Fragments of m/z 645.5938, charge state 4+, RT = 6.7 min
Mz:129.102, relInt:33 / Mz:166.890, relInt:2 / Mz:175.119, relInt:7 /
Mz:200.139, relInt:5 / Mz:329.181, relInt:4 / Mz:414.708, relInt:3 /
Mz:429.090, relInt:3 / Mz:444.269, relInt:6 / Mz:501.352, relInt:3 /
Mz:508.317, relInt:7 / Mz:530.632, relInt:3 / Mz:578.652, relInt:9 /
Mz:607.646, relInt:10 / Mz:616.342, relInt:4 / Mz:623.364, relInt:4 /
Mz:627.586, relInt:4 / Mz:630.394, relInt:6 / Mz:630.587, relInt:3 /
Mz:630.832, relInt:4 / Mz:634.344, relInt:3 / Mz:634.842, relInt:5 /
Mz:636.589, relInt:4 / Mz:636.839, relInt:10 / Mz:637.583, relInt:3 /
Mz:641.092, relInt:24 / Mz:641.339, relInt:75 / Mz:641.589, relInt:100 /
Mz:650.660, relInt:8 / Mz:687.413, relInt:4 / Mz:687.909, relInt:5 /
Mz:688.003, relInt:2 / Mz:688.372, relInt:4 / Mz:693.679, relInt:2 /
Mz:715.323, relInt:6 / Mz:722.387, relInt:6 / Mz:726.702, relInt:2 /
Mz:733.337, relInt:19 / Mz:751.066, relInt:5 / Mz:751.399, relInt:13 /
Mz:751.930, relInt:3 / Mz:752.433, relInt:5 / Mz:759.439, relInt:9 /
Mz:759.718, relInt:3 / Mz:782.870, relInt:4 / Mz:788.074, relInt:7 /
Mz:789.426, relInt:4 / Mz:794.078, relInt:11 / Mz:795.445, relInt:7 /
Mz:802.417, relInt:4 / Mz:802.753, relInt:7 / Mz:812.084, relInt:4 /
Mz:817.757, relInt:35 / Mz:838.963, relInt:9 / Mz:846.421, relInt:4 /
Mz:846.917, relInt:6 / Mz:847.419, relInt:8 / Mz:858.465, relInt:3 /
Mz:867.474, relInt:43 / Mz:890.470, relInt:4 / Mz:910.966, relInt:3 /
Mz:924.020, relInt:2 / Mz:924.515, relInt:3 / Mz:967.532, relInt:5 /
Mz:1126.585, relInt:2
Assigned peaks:
ion	m/z
y1 +R	175.12
y4 +VVK	501.35
y5 +E	630.39
y6 +E	759.44
y7++ +K	444.27
y8++ +K	508.32
y10++ +TE	623.36
y11++ +K	687.41
y12++ +E	751.93
y13++ +S	795.45
y13+++	530.63
y14++ +S	838.96
y15++ +G	867.47
y15+++	578.65
y16++ +I	924.02
y16+++	616.34
y17++ +S	967.53
y18+++ +E	688.37
y20+++ +ST	751.07
y21+++ +E	794.08
y22+++ +A	817.76
b2 +KA	200.14
b3 +E	329.18
b7	733.34
b8 +I	846.42
b15++	782.87
b16++ +K	846.92
b17++ +K	910.97
b17+++	607.65
b18+++ +E	650.66
b19+++ +E	693.68
b20+++ +V	726.70
b21+++ +V	759.72
b22+++ +K	802.42
y15-H2O++	858.47
b7-H2O	715.32
b8-H2O++	414.71
p-H2O++++	641.09
p-NH3++++	641.34
p-NH3++++ M+1	641.59
y11++ M+1	687.91
y12++ M+1	752.43
b22+++ M+1	802.75
b16++ M+1	847.42
y16++ M+1	924.52
Matches:
1. KAESTESIGSSEKTEKKEEVVKR	confident
Modifications: none; Molecular formula: C107H187N31O42; Matched intensity: 81%; Neutral mass: 2578.346 Da

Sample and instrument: Species: Homo sapiens. Sample conditions: clinical group: histologically normal; time: fetal; material: ovary; extract: basic reversed-phase peptide fractionation; method: basic reversed-phase fractionation, LTQ Orbitrap Velos; fraction: 05. Enzymatic digestion was performed using trypsin. Peptide fragmentation: HCD.